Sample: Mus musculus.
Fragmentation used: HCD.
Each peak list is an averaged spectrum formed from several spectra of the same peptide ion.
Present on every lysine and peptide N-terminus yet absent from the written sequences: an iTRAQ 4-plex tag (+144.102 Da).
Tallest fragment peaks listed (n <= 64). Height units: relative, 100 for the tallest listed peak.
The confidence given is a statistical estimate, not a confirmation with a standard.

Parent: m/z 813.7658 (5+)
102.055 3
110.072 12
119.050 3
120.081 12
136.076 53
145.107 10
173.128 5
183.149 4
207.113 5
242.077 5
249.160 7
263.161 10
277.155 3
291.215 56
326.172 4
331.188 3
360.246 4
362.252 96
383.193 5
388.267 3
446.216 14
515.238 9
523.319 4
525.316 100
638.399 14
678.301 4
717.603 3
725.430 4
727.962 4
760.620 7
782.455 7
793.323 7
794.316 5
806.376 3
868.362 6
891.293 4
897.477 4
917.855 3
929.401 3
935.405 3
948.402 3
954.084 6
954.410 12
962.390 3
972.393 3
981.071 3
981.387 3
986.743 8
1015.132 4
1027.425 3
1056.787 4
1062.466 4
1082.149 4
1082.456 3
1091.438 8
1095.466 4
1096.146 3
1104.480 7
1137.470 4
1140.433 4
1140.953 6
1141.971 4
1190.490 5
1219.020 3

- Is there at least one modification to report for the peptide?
  Yes, it is modified: phosphorylation on S3.

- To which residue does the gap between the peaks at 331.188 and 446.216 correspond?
  The gap comes to 115.028. The residue that fits is aspartate (D), residue mass 115.027.

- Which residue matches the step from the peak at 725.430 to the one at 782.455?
  Between the peaks lies a gap of 57.025, matching glycine (G), for which the residue mass is 57.021.

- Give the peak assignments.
  525.316 -> y3; 362.252 -> y2; 291.215 -> y1; 136.076 -> imm. Y; 446.216 -> b2; 638.399 -> y4; 120.081 -> imm. F; 110.072 -> imm. H; 263.161 -> y3²⁺; 145.107 -> tag ion; 515.238 -> b3-H3PO4; 1091.438 -> b17-H3PO4²⁺; 986.743 -> b24³⁺; 793.323 -> b5-H3PO4; 760.620 -> b17³⁺; 249.160 -> int(LY-CO); 782.455 -> y6; 868.362 -> b13-H3PO4²⁺; 1140.953 -> b17²⁺ isotope; 794.316 -> b5-H3PO4 isotope; 383.193 -> int(GPLD); 326.172 -> int(PLD); 1140.433 -> b17²⁺; 678.301 -> b4-H3PO4; 725.430 -> y5; 897.477 -> y7; 1056.787 -> b26³⁺; 331.188 -> b1; 717.603 -> b16³⁺; 962.390 -> b15-H3PO4²⁺; 277.155 -> int(LY); 102.055 -> imm. E; 1219.020 -> b20-H3PO4²⁺

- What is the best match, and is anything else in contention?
  WDS[Phospho]YDNFSGHREDGMEEVVGHTQGPLDGSLYAK
Posterior probability: 98%
Also possible: nothing close

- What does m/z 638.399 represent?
  You are looking at y4 at m/z 638.399, which corresponds to the last 4 residues (LYAK), charge 1+.

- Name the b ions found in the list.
  b1, b2, b16, b17, b24 and b26.

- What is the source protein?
  Tensin-1 (Tns1, E9Q0S6), residues 507 to 539.

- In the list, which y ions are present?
  y1, y2, y3, y4, y5, y6 and y7.